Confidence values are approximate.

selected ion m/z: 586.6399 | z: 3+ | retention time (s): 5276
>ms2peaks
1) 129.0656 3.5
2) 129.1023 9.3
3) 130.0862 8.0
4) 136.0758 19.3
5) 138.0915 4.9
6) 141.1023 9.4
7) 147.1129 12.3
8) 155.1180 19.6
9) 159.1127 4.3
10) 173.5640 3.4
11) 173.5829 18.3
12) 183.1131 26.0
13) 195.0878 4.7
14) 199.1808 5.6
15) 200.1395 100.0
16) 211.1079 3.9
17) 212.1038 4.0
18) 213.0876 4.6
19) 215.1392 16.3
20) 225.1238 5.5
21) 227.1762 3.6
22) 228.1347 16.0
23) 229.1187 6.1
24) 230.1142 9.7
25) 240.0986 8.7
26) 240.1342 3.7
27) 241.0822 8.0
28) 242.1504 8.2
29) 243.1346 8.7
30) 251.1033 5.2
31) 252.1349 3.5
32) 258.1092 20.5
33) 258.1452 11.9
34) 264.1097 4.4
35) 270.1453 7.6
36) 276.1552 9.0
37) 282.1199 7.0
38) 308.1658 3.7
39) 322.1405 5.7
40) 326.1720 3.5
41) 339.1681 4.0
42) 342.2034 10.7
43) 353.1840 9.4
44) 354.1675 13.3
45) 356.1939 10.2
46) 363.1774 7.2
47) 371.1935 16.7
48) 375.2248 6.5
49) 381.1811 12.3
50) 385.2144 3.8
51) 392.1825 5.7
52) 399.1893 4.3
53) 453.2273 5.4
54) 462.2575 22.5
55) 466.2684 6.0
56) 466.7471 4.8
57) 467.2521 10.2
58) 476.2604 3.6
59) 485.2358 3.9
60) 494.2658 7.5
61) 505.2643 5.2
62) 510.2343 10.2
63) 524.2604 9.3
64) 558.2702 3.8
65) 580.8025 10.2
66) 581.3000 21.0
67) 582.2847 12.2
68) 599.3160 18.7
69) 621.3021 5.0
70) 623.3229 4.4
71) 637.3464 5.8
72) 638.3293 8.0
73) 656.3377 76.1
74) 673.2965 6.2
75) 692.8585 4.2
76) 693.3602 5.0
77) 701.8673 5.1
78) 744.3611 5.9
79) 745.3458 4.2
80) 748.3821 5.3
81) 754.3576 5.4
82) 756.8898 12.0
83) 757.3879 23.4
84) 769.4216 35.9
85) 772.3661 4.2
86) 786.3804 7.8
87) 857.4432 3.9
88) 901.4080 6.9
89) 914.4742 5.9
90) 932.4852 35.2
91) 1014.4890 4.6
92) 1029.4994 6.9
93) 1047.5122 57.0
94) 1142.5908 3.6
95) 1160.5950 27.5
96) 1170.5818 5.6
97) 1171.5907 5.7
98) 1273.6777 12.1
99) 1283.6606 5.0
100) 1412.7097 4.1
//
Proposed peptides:
#1 NLQELLDYIGHSVEK (confidence 80%)
#2 NLQEILDYIGHSVEK (confidence 15%)
Leucine and isoleucine cannot be told apart here.
Observed mass: 1756.898 Da
Peak annotations for the first candidate: 200.1395 [a2]; 656.3377 [y6]; 1047.5122 [y9]; 769.4216 [y7]; 932.4852 [y8]; 1160.5950 [y10]; 757.3879 [y13-NH3²⁺]; 462.2575 [y4]; 581.3000 [b5-NH3]; 258.1092 [int. QE]; 136.0758 [imm Y]; 599.3160 [y5]; 371.1935 [int. LQE]; 215.1392 [int. EL-CO]; 228.1347 [b2]; 147.1129 [y1]; 582.2847 [y5-NH3]; 1273.6777 [y11]; 756.8898 [y13-H2O²⁺]; 258.1452 [y2-H2O]; 342.2034 [int. LLD]; 580.8025 [y10²⁺]; 356.1939 [b3]; 230.1142 [int. QE-CO]; 353.1840 [int. LQE-H2O]; 524.2604 [y9²⁺]; 129.1023 [y1-H2O]; 276.1552 [y2]; 240.0986 [int. QE-H2O]; 243.1346 [int. EL]; 242.1504 [int. LQ]; 130.0862 [y1-NH3]; 638.3293 [y6-H2O]; 282.1199 [int. GHS]; 1029.4994 [y9-H2O]; 375.2248 [y3]; 229.1187 [int. LD]; 914.4742 [y8-H2O]; 637.3464 [y11²⁺]; 392.1825 [int. LDY]; 199.1808 [int. LL-CO]; 225.1238 [int. EL-H2O]; 505.2643 [int. LLDY]; 701.8673 [y12²⁺]; 693.3602 [y12-H2O²⁺ M+1]; 466.7471 [y8²⁺]; 195.0878 [int. GH]; 264.1097 [int. GHS-H2O]; 692.8585 [y12-H2O²⁺]; 339.1681 [b3-NH3]; 485.2358 [b4]; 211.1079 [b2-NH3]; 385.2144 [y7²⁺]; 227.1762 [int. LL]

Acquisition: Organism of origin: Mus musculus. Experimental condition: material: lacrimal gland; strain: NOR/LtJ (NOD-derived); health: Sjögren's disease model (dry eye); time: 38 weeks of age; extract: urea lysate, S-Trap tryptic digest. enzyme=trypsin. Instrument: Orbitrap Fusion ETD, HCD.